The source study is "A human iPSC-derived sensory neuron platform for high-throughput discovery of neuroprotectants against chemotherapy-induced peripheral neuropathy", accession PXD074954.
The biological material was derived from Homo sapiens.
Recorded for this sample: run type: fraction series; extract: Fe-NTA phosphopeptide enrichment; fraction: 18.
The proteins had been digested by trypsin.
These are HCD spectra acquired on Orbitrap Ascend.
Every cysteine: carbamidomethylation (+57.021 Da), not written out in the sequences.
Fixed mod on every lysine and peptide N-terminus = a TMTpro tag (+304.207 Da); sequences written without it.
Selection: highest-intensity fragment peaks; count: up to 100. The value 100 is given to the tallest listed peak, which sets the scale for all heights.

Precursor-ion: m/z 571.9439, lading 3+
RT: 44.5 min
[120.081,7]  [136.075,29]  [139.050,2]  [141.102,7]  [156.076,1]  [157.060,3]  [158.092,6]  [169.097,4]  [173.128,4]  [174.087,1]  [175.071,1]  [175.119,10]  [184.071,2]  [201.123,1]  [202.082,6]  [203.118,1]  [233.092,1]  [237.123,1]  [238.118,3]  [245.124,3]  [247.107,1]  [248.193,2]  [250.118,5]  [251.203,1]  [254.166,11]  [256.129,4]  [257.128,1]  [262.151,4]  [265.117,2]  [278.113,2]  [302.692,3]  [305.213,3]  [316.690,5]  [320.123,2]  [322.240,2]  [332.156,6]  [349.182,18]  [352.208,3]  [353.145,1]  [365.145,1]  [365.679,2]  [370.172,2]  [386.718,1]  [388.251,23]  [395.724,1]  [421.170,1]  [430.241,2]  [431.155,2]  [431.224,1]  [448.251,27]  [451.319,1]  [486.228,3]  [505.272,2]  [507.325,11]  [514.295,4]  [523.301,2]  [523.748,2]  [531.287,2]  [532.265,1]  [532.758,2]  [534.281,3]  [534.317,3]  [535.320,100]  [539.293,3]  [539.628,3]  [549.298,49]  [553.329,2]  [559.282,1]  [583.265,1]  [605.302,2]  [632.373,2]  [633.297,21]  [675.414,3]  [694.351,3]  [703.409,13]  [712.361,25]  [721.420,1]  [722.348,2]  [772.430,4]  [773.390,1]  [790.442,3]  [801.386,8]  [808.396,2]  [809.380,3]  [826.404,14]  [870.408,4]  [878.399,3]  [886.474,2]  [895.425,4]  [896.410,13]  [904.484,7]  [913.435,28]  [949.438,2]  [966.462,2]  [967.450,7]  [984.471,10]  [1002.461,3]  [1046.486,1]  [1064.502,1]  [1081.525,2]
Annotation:
mz,ion
535.320,b2-H3PO4
549.298,y5
136.075,imm(Y)
913.435,y8
448.251,y4
712.361,y6
633.297,b2
349.182,y3
826.404,y7
896.410,y8-NH3
703.409,b4-H3PO4
175.119,y1
984.471,y9
801.386,b4
120.081,imm(F)
967.450,y9-NH3
141.102,internal-PA-CO
904.484,b6-H3PO4
158.092,y1-NH3
332.156,y3-NH3
202.082,internal-SN
250.118,internal-NY-CO
169.097,internal-PA
173.128,internal-TV-CO
256.129,internal-PAS
262.151,y2
895.425,y8-H2O
870.408,b5-H2O
809.380,y7-NH3
486.228,b1
1002.461,b6
238.118,internal-PAS-H2O
245.124,y2-NH3
694.351,y6-H2O
305.213,whole tag
157.060,internal-SS-H2O
790.442,b5-H3PO4
370.172,internal-PASN
966.462,y9-H2O
265.117,internal-YT
531.287,y5-H2O
532.758,y10-NH3(2+)
278.113,internal-NY
430.241,y4-H2O
632.373,b3-H3PO4
808.396,y7-H2O
605.302,a2
184.071,internal-SN-H2O
1081.525,y10
773.390,a4
1064.502,y10-NH3
431.224,y4-NH3
365.145,internal-SNY
237.123,internal-YT-CO
174.087,internal-SN-CO
175.071,internal-SS
247.107,internal-YT-H2O
201.123,internal-TV
Best candidate: T[Phospho]FPASNYTVSSR
Confidence in the match: 0.99
Modified residues: phosphorylation on T1; Chemical formula: C66[13C]7H114N17[15N]2O26P; Monoisotopic mass: 1712.8096 Da; Precursor error: +0.2 ppm; Explained intensity: 80%; Bond coverage: 11 of 11; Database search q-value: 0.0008; From protein: Serine/threonine-protein kinase LATS1 (LATS1, O95835); Taxon: Homo sapiens; Neutral mass: 1712.810 Da